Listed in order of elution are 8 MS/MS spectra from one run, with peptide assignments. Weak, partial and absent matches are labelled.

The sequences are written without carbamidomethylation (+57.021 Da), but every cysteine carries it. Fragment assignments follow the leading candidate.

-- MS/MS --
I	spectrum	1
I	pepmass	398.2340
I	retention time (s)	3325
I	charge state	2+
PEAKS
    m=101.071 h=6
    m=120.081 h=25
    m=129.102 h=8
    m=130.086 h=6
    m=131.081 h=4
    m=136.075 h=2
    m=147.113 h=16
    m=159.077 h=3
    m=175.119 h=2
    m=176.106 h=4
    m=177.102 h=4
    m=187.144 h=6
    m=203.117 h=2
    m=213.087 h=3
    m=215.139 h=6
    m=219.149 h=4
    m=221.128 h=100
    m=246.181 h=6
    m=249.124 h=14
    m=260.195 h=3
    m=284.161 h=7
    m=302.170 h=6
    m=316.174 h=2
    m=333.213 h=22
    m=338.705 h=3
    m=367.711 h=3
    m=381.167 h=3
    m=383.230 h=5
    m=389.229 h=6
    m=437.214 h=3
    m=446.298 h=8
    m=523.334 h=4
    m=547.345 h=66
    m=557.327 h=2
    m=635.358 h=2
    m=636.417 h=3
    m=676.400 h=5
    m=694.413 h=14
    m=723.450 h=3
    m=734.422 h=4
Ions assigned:
147.113 → y1+ +K
246.181 → y2+ +V
333.213 → y3+ +S
446.298 → y4+ +I
547.345 → y5+ +T
694.413 → y6+ +F
249.124 → b2+ +TF
129.102 → y1-H2O+
130.086 → y1-NH3+
215.139 → y4-NH3++
676.400 → y6-H2O+
338.705 → y6-H2O++
221.128 → a2+
389.229 → precursor-H2O++
284.161 → internal TIS-H2O
302.170 → internal TIS
120.081 → immonium F
Shortlist:
1) TFTISVK - probable
Molecular formula: C37H62N8O11 | Calculated mass: 794.4538 Da

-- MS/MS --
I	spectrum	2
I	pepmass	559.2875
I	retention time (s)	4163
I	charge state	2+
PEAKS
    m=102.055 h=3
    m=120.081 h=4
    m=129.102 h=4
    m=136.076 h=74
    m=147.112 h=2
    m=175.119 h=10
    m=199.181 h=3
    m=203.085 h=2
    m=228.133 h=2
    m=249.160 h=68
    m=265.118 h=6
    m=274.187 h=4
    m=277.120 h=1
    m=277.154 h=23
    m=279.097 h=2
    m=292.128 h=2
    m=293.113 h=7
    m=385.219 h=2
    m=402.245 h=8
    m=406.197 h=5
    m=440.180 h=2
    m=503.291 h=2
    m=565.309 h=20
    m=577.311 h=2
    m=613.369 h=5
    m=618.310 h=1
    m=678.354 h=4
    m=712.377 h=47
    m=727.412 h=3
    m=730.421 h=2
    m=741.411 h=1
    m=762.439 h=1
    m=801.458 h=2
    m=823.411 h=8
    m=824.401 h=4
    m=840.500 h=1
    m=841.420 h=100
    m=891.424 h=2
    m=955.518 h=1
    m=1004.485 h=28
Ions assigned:
175.119 → y1+ +R
274.187 → y2+ +V
402.245 → y3+ +Q
565.309 → y4+ +Y
712.377 → y5+ +F
841.420 → y6+ +E
1004.485 → y7+ +Y
277.154 → b2+ +LY
406.197 → b3+ +E
385.219 → y3-NH3+
823.411 → y6-H2O+
824.401 → y6-NH3+
249.160 → a2+
228.133 → internal QV
265.118 → internal YE-CO
277.120 → internal EF
292.128 → internal YQ
293.113 → internal YE
440.180 → internal YEF
102.055 → immonium E
120.081 → immonium F
136.076 → immonium Y
Shortlist:
1) LYEFYQVR - secure
Molecular formula: C54H76N12O14 | Calculated mass: 1116.5604 Da
Probably mixed in: AMIANILTNR/2 at m/z 558.81, with b2+ 203.085, y4+ 503.291, b7+ 727.412, y6+ 730.421, y7+ 801.458

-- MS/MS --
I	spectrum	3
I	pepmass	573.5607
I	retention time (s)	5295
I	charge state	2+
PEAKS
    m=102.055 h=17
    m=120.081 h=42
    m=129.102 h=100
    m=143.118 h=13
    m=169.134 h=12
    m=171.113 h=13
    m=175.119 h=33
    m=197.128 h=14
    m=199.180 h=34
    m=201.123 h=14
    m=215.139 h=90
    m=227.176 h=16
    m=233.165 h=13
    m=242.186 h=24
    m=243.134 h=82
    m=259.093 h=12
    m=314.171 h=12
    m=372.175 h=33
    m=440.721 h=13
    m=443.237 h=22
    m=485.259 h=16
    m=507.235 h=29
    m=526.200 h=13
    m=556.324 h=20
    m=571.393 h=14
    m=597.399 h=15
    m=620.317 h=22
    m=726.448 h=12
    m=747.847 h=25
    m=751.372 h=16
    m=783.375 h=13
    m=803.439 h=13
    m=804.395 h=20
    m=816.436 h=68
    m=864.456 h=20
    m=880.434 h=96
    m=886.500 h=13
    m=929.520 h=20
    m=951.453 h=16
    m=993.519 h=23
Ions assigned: nothing assigned
Shortlist: unidentified
Several fragments fit a peptide of similar m/z: IEELIKLPYLANM(ox)R/3 at m/z 573.66, with y1+ 175.119, b2+ 243.134, b3+ 372.175, b4+ 485.259, y4+ 507.235, y5+ 620.317, y7+ 880.434, y8+ 993.519

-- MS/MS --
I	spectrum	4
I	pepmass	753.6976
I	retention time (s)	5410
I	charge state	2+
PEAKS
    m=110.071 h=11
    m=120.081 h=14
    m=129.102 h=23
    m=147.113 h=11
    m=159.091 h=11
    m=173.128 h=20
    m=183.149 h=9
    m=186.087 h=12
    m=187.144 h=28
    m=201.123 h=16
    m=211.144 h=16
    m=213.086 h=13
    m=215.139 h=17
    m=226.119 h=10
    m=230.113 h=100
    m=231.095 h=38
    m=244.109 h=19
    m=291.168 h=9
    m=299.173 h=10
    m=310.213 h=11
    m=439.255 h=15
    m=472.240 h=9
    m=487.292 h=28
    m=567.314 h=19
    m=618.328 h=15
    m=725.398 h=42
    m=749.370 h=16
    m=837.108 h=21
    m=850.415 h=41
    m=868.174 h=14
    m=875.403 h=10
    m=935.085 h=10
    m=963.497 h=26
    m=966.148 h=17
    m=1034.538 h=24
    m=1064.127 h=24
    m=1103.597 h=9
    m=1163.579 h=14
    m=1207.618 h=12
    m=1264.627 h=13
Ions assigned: nothing assigned
Shortlist: no peptide assigned
Several fragments fit a peptide of similar m/z: GWTEALTMMPVGSK/2 at m/z 754.36, with y1+ 147.113, b2+ 244.109, y3+ 291.168, y6+ 618.328, y7+ 749.370, y8+ 850.415, y9+ 963.497, y10+ 1034.538, y11+ 1163.579, y12+ 1264.627

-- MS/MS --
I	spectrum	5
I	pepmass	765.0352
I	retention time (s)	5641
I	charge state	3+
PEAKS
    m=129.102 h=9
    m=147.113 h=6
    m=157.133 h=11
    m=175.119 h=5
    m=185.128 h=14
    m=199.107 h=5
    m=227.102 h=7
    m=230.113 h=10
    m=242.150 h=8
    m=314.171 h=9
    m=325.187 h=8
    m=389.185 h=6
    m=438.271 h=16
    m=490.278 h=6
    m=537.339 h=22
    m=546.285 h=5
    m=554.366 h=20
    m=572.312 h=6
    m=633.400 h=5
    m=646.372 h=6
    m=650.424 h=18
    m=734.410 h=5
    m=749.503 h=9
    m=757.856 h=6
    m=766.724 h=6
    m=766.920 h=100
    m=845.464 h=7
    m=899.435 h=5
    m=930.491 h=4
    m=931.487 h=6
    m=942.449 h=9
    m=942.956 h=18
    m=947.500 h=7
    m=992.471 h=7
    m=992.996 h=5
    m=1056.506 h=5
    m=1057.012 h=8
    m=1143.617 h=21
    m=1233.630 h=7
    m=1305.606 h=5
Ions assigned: nothing assigned
Shortlist: no peptide assigned

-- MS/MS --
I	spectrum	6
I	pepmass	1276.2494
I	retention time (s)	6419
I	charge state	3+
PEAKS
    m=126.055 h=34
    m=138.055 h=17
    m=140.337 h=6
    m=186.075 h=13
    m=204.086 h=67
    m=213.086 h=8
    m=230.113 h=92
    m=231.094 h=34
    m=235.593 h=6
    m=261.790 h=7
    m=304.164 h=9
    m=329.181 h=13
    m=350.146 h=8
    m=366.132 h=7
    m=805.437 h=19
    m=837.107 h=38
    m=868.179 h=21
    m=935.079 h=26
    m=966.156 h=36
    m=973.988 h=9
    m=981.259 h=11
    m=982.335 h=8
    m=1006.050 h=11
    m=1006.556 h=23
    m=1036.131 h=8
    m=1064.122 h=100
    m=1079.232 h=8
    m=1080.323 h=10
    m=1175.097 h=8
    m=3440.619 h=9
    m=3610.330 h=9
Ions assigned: nothing assigned
Shortlist: no confident match

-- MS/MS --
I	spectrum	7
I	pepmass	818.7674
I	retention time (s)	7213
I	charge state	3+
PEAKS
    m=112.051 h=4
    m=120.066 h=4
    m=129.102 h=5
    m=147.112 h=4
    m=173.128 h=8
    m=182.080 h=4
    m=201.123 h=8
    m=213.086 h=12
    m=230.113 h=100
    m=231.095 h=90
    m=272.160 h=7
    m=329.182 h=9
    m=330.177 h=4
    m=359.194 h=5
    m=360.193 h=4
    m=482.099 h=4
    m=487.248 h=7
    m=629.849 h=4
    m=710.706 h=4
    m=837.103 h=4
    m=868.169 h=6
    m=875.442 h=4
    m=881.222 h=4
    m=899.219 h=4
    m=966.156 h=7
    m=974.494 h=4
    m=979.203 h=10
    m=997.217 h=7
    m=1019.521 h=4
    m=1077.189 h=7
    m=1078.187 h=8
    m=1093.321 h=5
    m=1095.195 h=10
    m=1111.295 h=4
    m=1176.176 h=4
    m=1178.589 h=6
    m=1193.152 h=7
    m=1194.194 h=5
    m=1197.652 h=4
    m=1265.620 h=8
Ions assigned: nothing assigned
Shortlist: no confident match

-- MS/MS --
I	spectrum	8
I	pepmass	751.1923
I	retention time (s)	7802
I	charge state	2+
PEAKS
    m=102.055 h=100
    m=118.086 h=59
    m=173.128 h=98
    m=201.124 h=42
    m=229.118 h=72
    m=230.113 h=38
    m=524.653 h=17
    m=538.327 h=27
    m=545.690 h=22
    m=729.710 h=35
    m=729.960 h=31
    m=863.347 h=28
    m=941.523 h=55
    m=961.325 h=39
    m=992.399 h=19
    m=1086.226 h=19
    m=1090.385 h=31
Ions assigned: nothing assigned
Shortlist: no reliable match

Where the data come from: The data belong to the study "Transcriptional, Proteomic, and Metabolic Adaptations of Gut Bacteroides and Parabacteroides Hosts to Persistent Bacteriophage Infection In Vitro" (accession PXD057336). The digesting enzyme was trypsin. Which instrument and fragmentation? Orbitrap Exploris 480 and HCD.